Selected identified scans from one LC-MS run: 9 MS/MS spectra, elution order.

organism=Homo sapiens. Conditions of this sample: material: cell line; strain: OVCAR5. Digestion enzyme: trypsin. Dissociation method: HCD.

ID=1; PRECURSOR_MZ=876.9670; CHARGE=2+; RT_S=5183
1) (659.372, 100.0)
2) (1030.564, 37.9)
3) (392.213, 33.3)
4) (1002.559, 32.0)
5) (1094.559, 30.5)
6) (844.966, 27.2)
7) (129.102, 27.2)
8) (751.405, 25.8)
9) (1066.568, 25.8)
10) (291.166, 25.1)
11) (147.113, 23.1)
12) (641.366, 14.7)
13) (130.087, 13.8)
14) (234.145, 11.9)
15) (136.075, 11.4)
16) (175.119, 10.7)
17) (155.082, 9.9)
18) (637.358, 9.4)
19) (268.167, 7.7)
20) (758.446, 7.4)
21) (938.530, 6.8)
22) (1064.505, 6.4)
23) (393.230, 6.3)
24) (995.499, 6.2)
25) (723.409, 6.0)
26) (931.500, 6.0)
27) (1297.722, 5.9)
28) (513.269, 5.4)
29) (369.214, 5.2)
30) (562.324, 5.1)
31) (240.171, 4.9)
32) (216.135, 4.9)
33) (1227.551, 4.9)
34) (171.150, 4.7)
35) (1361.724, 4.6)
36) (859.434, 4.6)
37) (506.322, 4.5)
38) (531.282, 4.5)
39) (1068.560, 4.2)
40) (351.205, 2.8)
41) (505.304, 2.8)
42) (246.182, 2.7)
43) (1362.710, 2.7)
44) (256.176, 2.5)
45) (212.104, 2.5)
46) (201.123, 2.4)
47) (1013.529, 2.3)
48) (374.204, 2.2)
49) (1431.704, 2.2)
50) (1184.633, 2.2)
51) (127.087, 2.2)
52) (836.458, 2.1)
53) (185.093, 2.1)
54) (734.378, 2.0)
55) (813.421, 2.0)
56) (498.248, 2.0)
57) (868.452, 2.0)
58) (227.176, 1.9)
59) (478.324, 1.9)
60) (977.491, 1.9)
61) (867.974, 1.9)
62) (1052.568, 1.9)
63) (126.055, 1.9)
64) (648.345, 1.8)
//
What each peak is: y1+ +K at 147.113 | y2+ +S at 234.145 | y3+ +G at 291.166 | y4+ +T at 392.213 | y5+ +L at 505.304 | y6+ +G at 562.324 | y7+ +P at 659.372 | y8+ +V at 758.446 | b2+ +RV at 256.176 | b4+ +HL at 506.322 | b5+ +M at 637.358 | b6+ +N at 751.405 | b8+ +PM[+15.9949] at 995.499 | b8++ at 498.248 | b9+ +V at 1094.559 | b12+ +PGL at 1361.724 | y1-H2O+ at 129.102 | y1-NH3+ at 130.087 | y2-H2O+ at 216.135 | y4-H2O+ at 374.204 | y7-H2O+ at 641.366 | y10-CH4SO+ at 938.530 | y11-CH4SO+ at 1052.568 | b6-NH3+ at 734.378 | b8-H2O+ at 977.491 | b9-CH4SO+ at 1030.564 | b11-CH4SO+ at 1184.633 | b12-CH4SO+ at 1297.722 | a4+ at 478.324 | a6+ at 723.409 | a9+ at 1066.568 | p-CH4SO++ at 844.966 | p-NH3++ at 868.452 | internal-PG-CO at 127.087 | internal-PG at 155.082 | internal-NP at 212.104 | internal-PGL at 268.167 | internal-PGLT at 369.214 | internal-PGLTGS at 513.269
Top hit: RVHLMNPM[+15.9949]VPGLTGSK - almost certain
PTMs: oxidation on M8; Source protein: Tyrosine--tRNA ligase, cytoplasmic (YARS1, P54577); Protein's organism: Homo sapiens; Observed mass: 1751.919 Da; Residues the ladder does not order: R1-V2, H3-L4, P7-M8

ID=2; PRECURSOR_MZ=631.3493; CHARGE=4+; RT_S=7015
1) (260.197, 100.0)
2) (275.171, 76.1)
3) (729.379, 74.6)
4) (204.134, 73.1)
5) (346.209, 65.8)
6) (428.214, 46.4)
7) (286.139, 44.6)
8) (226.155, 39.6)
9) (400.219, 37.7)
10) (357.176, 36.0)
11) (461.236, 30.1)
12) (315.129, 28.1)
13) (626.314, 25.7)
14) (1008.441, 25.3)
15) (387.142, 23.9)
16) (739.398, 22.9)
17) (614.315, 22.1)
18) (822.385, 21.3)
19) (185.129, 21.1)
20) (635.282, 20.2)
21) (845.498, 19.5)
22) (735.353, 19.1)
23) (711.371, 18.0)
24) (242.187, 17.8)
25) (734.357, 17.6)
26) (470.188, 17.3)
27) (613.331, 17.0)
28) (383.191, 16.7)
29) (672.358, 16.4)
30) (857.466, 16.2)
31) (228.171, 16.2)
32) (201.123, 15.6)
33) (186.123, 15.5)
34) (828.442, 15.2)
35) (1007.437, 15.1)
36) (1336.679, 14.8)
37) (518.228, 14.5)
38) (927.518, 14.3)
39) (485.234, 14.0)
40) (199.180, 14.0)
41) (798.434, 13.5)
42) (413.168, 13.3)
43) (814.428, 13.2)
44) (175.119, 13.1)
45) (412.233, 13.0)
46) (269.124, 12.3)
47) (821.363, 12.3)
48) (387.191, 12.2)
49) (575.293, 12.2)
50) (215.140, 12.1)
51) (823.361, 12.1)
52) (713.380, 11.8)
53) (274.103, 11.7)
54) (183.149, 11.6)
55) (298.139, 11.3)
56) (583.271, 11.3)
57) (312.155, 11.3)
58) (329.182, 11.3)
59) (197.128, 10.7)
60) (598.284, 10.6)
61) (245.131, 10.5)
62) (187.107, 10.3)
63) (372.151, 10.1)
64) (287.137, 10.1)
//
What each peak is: y2+ +IK at 260.197 | y6+ at 672.358 | y7+ +G at 729.379 | y8+ +K at 857.466 | y15++ at 798.434 | b2+ +VK at 228.171 | b4+ +GD at 400.219 | b6+ +VD at 614.315 | b7+ +V at 713.380 | b8+ +T at 814.428 | b9+ +L at 927.518 | y2-H2O+ at 242.187 | y7-H2O+ at 711.371 | b4-NH3+ at 383.191 | internal-VEG at 286.139 | internal-PEA at 298.139 | internal-PEAD at 413.168 | internal-PKVEGD at 626.314
Top hit: VKGDVDVTLPKVEGDLKGPEADIK - highly likely
PTMs: none; Source protein: Neuroblast differentiation-associated protein AHNAK (AHNAK, Q09666); Protein's organism: Homo sapiens; Observed mass: 2521.368 Da; Residues the ladder does not order: V1-K2, G3-D4, V5-D6, P10-L16, P19-D22, I23-K24

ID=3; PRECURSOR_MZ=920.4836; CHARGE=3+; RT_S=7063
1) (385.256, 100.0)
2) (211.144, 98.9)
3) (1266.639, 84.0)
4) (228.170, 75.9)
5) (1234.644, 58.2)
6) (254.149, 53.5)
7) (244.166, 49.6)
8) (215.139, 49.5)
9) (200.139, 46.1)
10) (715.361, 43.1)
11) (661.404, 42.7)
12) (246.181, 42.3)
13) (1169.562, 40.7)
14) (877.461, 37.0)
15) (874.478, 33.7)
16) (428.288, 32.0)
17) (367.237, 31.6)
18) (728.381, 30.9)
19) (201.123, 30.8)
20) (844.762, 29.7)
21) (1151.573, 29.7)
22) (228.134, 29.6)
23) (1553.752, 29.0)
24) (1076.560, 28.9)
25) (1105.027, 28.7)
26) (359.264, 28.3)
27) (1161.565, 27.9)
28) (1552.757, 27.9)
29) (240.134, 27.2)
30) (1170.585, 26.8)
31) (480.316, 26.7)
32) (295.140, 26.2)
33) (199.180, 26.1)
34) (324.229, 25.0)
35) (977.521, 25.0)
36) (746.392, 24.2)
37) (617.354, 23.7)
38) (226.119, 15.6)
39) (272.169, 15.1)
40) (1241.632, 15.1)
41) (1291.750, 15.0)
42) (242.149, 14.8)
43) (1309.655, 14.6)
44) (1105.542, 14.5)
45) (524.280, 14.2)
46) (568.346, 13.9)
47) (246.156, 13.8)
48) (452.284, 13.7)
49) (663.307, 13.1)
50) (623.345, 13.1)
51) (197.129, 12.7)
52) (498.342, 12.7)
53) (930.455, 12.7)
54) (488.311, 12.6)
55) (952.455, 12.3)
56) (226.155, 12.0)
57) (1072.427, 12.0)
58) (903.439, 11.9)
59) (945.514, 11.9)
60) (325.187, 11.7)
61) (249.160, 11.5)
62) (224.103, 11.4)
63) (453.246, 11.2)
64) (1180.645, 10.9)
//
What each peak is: y2+ +VK at 246.181 | y3+ +L at 359.264 | y4+ +E at 488.311 | y5+ +E at 617.354 | y6+ +E at 746.392 | y7+ +K at 874.478 | y8+ +A at 945.514 | y9+ +M at 1076.560 | y18++ at 1105.027 | y19++ +L at 1161.565 | y21++ +PL at 1266.639 | y21+++ at 844.762 | b2+ +VK at 228.170 | y6-H2O+ at 728.381 | y21-CH4SO++ at 1234.644 | b2-NH3+ at 211.144 | internal-PLL at 324.229 | internal-PLLQ at 452.284
Top hit: VKPLLQVSRQEEEM[+15.9949]MAKEEELVK - highly likely; or VKPLLQVSRQEEEMM[+15.9949]AKEEELVK - less likely
PTMs: oxidation on M14; Source protein: Myosin-9 (MYH9, P35579); Protein's organism: Homo sapiens; Observed mass: 2758.429 Da; Residues the ladder does not order: V1-K2, P3-L4, Q6-M14, V22-K23

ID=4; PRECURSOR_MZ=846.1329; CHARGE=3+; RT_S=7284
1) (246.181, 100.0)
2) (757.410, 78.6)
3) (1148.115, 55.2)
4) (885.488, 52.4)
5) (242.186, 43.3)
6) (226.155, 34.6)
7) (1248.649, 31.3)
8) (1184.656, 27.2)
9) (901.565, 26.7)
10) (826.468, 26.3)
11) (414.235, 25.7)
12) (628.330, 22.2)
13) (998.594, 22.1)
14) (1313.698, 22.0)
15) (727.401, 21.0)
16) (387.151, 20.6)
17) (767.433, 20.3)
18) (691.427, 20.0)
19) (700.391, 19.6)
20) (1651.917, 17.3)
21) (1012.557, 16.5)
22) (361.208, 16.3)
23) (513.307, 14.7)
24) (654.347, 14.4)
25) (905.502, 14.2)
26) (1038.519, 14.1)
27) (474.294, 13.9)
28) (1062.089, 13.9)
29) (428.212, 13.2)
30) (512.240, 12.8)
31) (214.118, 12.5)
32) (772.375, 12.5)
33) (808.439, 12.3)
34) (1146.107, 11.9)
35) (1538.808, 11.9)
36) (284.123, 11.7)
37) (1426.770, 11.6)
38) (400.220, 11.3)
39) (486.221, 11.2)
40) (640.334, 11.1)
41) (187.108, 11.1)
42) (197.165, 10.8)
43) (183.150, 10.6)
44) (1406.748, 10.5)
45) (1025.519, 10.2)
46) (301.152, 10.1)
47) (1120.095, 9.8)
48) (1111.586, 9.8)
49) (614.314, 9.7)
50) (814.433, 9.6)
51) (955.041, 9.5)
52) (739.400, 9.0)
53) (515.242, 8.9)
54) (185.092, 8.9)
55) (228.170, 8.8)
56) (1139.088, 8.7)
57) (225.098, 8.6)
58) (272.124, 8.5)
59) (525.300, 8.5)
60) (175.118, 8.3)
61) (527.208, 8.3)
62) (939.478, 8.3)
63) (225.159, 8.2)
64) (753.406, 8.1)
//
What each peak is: y2+ +VK at 246.181 | y3+ +D at 361.208 | y4+ +L at 474.294 | y6+ +PE at 700.391 | y7+ +G at 757.410 | y9+ +LK at 998.594 | y11+ +GE at 1184.656 | y12+ +E at 1313.698 | y13+ +L at 1426.770 | y15++ +PK at 826.468 | y17++ +SA at 905.502 | y18++ +V at 955.041 | y19++ +D at 1012.557 | y20++ +V at 1062.089 | y22++ +GD at 1148.115 | y23+++ +K at 808.439 | b2+ +IK at 242.186 | b4+ +GD at 414.235 | b5+ +V at 513.307 | b6+ +D at 628.330 | b7+ +V at 727.401 | b8+ +S at 814.433 | b15+ at 1538.808 | b22++ at 1146.107 | y2-H2O+ at 228.170 | y7-H2O+ at 739.400 | b2-NH3+ at 225.159 | internal-VS at 187.108 | internal-PK at 226.155 | internal-GDV at 272.124 | internal-GPE at 284.123 | internal-KGD at 301.152 | internal-GDVD at 387.151 | internal-KGDV at 400.220 | internal-PKLEG at 525.300 | internal-PKLEGE at 654.347
Top hit: IKGDVDVSAPKLEGELKGPELDVK - almost certain
PTMs: none; Source protein: Neuroblast differentiation-associated protein AHNAK (AHNAK, Q09666); Protein's organism: Homo sapiens; Observed mass: 2535.377 Da; Residues the ladder does not order: G3-D4, P10-K11, G14-E15, L16-K17, P19-E20, V23-K24

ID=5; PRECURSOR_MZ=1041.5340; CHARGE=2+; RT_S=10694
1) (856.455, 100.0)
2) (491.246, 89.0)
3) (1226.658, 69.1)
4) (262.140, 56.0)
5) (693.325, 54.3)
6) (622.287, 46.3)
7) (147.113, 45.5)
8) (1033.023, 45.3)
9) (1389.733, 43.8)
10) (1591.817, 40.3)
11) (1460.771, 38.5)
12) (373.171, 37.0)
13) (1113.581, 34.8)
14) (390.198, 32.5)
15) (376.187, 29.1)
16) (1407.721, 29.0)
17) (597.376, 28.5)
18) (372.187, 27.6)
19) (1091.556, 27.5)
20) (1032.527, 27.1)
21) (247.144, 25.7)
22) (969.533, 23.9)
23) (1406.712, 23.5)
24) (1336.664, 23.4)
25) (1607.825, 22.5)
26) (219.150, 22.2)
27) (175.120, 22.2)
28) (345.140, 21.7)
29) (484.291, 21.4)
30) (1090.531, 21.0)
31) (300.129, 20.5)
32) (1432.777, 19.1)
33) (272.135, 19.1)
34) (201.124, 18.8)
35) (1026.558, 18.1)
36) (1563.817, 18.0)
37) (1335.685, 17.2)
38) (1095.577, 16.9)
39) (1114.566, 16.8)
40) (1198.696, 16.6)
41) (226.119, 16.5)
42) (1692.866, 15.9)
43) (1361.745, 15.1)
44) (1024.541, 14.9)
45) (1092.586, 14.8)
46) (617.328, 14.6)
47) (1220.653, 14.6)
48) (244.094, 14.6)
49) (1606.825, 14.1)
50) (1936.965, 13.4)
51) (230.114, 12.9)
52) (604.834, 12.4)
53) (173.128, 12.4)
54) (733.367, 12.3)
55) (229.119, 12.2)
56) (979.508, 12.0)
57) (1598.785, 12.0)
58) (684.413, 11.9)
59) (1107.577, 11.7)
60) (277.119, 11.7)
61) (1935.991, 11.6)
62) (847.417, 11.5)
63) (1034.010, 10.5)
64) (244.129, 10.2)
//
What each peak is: y1+ +K at 147.113 | y2+ +D at 262.140 | y3+ +Q at 390.198 | y4+ +T at 491.246 | y5+ +M at 622.287 | y6+ +A at 693.325 | y15+ at 1598.785 | b2+ +RD at 272.135 | b4+ +LV at 484.291 | b5+ +L at 597.376 | b6+ +S at 684.413 | b8+ +GD at 856.455 | b9+ +L at 969.533 | b10+ +G at 1026.558 | b11+ +S at 1113.581 | b13+ +LY at 1389.733 | b14+ +A at 1460.771 | b15+ +M at 1591.817 | b16+ +T at 1692.866 | y2-H2O+ at 244.129 | y3-H2O+ at 372.187 | y3-NH3+ at 373.171 | b11-H2O+ at 1095.577 | b12-H2O++ at 604.834 | a13+ at 1361.745 | a14+ at 1432.777 | a15+ at 1563.817 | p-H2O++ at 1032.527 | p-NH3++ at 1033.023 | internal-LS-CO at 173.128 | internal-LS at 201.124 | internal-DL at 229.119 | internal-TQ at 230.114 | internal-QD at 244.094 | internal-TQD at 345.140
Top hit: RDLVLSGDLGSLYAMTQDK - almost certain
PTMs: none; Source protein: Plexin-B2 (PLXNB2, O15031); Protein's organism: Homo sapiens; Observed mass: 2081.053 Da; Residues the ladder does not order: R1-D2, L3-V4, G7-D8, L12-Y13

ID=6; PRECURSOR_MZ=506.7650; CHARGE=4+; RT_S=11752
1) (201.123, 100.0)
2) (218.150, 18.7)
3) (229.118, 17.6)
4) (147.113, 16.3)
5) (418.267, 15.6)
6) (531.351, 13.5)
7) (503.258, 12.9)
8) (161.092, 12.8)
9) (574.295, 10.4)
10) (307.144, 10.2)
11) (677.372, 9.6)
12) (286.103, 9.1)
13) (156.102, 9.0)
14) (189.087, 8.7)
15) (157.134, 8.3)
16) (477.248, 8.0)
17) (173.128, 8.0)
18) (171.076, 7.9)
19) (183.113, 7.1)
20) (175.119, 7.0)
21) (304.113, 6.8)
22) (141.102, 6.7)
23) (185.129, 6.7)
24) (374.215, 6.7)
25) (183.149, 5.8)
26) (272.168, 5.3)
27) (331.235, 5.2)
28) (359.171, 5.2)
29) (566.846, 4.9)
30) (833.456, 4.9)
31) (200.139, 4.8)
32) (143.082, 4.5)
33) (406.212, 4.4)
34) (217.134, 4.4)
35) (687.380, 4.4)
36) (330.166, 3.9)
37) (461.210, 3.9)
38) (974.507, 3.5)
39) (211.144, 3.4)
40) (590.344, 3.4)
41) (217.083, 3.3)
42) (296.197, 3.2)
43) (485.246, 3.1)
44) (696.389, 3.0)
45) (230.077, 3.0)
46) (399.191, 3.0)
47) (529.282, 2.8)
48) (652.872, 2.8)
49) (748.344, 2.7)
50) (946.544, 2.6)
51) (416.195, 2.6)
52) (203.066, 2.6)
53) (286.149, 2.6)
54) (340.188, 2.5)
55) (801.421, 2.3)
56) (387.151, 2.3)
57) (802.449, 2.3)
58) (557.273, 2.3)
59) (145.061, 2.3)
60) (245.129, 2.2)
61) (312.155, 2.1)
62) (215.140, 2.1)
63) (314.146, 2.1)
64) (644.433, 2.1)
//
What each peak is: y1+ +K at 147.113 | y2+ +A at 218.150 | y3+ +L at 331.235 | y4+ +S at 418.267 | y5+ +L at 531.351 | y6+ +L at 644.433 | y10++ at 566.846 | y12++ +GD at 652.872 | y13++ +S at 696.389 | b2+ +DI at 229.118 | b3+ +T at 330.166 | y2-H2O+ at 200.139 | y13-H2O++ at 687.380 | b3-H2O+ at 312.155 | b4-H2O+ at 399.191 | a2+ at 201.123 | internal-SG at 145.061 | internal-AL-CO at 157.134 | internal-TS-CO at 161.092 | internal-TS-H2O at 171.076 | internal-AL at 185.129 | internal-TS at 189.087 | internal-SD at 203.066 | internal-IT at 215.140 | internal-DT at 217.083 | internal-TSD-H2O at 286.103 | internal-TSD at 304.113
Top hit: DITSDTSGDFRNALLSLAK - almost certain
PTMs: none; Source protein: Annexin A1 (ANXA1, P04083); Protein's organism: Homo sapiens; Observed mass: 2023.031 Da; Residues the ladder does not order: D1-I2, S4-T6, G8-D9, F10-A13

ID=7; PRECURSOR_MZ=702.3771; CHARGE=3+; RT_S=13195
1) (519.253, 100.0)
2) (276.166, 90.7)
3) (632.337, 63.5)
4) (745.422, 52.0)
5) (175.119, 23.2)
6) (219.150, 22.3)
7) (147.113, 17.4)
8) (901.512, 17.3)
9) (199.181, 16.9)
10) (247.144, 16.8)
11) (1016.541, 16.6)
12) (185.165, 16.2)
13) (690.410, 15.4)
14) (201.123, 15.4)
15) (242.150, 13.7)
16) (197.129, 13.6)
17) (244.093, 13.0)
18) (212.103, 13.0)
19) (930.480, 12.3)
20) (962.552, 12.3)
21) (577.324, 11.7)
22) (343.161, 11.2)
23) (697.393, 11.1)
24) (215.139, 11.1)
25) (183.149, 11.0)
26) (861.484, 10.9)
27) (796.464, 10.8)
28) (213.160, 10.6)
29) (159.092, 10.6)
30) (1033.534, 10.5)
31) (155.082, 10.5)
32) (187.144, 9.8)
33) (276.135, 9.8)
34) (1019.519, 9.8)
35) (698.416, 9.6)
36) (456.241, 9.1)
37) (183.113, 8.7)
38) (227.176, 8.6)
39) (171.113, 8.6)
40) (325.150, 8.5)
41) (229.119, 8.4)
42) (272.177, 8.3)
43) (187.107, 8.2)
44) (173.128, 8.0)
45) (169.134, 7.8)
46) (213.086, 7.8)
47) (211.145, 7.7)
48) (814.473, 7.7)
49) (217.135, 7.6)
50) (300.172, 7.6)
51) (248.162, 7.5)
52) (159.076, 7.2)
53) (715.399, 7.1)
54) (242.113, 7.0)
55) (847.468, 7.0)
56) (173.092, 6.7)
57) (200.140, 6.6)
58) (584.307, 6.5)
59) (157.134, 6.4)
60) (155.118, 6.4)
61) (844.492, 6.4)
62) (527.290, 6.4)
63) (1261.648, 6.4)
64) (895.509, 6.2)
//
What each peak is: y1+ +R at 175.119 | y2+ +T at 276.166 | y5+ +GAD at 519.253 | y6+ +L at 632.337 | y7+ +I at 745.422 | y8+ +V at 844.492 | y9+ +G at 901.512 | y10+ +D at 1016.541 | b2+ +TG at 159.076 | b8+ at 715.399 | b9+ +V at 814.473 | b13+ at 1261.648 | b3-H2O+ at 242.113 | b4-H2O+ at 343.161 | b5-H2O+ at 456.241 | b7-H2O+ at 584.307 | b8-H2O+ at 697.393 | b9-H2O+ at 796.464 | internal-GL at 171.113 | internal-LV-CO at 185.165 | internal-TI-CO at 187.144 | internal-TI-H2O at 197.129 | internal-IL-CO at 199.181 | internal-LV at 213.160 | internal-TI at 215.139 | internal-VF-CO at 219.150 | internal-IL at 227.176 | internal-IAG at 242.150 | internal-QD at 244.093 | internal-VF at 247.144 | internal-FQ at 276.135
Top hit: TGTTIAGLVFQDGVILGADTR - highly likely
PTMs: none; Source protein: Proteasome subunit beta type-10 (PSMB10, P40306); Protein's organism: Homo sapiens; Observed mass: 2104.109 Da; Residues the ladder does not order: T1-G2, T3-L8, F10-Q11, G17-D19

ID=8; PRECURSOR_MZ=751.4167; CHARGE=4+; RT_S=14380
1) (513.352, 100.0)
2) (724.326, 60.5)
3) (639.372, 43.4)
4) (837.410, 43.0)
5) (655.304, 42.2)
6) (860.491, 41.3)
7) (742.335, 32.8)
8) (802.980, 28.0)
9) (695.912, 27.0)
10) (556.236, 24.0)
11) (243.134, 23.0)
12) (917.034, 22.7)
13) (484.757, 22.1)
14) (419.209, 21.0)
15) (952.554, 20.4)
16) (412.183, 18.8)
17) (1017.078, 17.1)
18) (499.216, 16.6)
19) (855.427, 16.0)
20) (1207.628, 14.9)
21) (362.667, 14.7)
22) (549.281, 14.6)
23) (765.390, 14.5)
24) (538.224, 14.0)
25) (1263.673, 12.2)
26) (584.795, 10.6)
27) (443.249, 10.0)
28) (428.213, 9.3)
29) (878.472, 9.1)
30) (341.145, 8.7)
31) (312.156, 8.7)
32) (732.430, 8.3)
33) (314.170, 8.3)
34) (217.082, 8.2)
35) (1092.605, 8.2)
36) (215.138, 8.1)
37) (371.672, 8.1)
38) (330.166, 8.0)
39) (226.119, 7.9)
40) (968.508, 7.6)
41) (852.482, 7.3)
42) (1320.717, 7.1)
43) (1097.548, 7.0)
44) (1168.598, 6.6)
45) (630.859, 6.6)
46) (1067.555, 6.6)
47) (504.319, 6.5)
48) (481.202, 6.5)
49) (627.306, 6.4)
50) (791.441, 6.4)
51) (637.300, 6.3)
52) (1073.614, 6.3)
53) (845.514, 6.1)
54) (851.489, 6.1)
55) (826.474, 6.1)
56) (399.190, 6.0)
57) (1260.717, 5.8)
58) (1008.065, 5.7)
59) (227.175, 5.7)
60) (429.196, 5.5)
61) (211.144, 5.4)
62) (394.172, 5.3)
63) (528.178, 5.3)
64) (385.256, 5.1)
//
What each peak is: y3+ +PLR at 385.256 | y4+ +K at 513.352 | y7+ +PTD at 826.474 | y11++ at 639.372 | y12++ +L at 695.912 | y14++ +TI at 802.980 | y15++ +D at 860.491 | y16++ +L at 917.034 | y17++ +A at 952.554 | y18++ +E at 1017.078 | y19++ +L at 1073.614 | y11-NH3+ at 1260.717 | y11-NH3++ at 630.859 | y15-H2O++ at 851.489 | y18-H2O++ at 1008.065 | internal-LDT-H2O at 312.156 | internal-LEA at 314.170 | internal-LDT at 330.166 | internal-EALD at 429.196 | internal-SLLE at 443.249
Top hit: [+42.0106]-EGNASGVSLLEALDTILPPTRPTDKPLR - highly likely
PTMs: acetylation on the N-terminus; Source protein: Elongation factor 1-alpha 2 (EEF1A2, Q05639); Protein's organism: Homo sapiens; Observed mass: 3001.638 Da; Residues the ladder does not order: E1-L9, T15-I16, P18-R21, P22-D24, P26-R28

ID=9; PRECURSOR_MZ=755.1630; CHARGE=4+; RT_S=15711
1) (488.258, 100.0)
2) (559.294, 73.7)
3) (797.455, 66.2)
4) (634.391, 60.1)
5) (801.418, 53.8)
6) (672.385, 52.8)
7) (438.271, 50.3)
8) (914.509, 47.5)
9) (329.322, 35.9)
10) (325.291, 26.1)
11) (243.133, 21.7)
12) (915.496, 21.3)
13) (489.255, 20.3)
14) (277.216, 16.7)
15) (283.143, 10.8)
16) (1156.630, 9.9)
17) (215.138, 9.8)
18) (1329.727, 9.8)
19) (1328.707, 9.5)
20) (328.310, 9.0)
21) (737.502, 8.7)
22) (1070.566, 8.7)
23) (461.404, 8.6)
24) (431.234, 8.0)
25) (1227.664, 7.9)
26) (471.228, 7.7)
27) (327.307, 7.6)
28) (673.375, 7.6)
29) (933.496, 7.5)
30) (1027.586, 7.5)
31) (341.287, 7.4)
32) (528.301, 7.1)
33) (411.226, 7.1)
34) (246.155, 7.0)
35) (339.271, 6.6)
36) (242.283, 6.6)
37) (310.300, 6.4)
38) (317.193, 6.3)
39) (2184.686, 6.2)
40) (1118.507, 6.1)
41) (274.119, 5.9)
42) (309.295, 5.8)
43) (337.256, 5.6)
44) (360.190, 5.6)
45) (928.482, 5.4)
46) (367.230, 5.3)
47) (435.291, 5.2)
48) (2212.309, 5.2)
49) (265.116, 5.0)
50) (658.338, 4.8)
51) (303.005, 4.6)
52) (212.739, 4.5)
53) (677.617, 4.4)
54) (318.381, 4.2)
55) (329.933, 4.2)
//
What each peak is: y2+ +AR at 246.155 | y3+ +A at 317.193 | y4+ +N at 431.234 | y5+ +G at 488.258 | y6+ +A at 559.294 | y7+ +L at 672.385 | y8+ +E at 801.418 | y9+ +L at 914.509 | y10+ +I at 1027.586 | y11+ +E at 1156.630 | y12+ +A at 1227.664 | y13+ +T at 1328.707 | y5-NH3+ at 471.228 | y17-NH3++ at 915.496 | internal-LT at 215.138 | internal-LE at 243.133 | internal-MAA at 274.119 | internal-PVY at 360.190
Top hit: [+42.0106]-IGVGAPVYMAAVLEYLTAEILELAGNAAR - highly likely
PTMs: acetylation on the N-terminus; Source protein: Core histone macro-H2A.1 (MACROH2A1, O75367); Protein's organism: Homo sapiens; Observed mass: 3016.623 Da; Residues the ladder does not order: I1-L16, A28-R29